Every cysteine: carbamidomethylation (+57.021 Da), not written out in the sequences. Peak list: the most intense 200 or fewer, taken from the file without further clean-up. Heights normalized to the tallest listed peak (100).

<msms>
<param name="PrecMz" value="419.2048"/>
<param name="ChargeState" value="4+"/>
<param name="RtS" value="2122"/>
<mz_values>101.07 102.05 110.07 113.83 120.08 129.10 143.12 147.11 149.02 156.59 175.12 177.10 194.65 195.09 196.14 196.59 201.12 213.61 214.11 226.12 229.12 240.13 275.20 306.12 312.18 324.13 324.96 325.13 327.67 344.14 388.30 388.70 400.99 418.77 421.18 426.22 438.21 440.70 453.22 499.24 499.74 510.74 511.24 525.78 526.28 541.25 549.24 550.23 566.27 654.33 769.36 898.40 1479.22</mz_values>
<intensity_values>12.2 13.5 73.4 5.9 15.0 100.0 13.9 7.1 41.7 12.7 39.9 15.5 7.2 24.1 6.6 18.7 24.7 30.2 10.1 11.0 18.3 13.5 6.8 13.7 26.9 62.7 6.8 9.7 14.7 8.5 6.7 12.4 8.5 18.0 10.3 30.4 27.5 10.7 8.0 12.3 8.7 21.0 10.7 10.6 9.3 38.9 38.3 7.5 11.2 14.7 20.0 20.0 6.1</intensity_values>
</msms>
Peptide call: HGEPQKVEDLDNHR
Confidence: 0.99
Elemental formula: C69H108N24O25
Intensity explained: 64%
Precursor neutral mass: 1672.790 Da
Order not shown by the fragments: H1-G2
Ions assigned:
imm. Q	101.07
imm. E	102.05
imm. H	110.07
y2++	156.59
y1+	175.12
b2+	195.09
internal VE-CO	201.12
y3++	213.61
y3++ isotope	214.11
internal PQ	226.12
internal VE	229.12
b3-H2O+	306.12
y2+	312.18
b3+	324.13
b3+ isotope	325.13
y5++	327.67
internal VED	344.14
b7++	388.70
b4+	421.18
y3+	426.22
y7-H2O++	440.70
y8++	499.24
y8++ isotope	499.74
b9++	510.74
b9++ isotope	511.24
y4+	541.25
b5+	549.24
y5+	654.33
y6+	769.36
y7+	898.40

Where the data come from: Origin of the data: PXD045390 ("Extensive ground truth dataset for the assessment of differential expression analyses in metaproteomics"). The digest was prepared with trypsin. How were the spectra acquired? On Orbitrap Exploris 480, using HCD.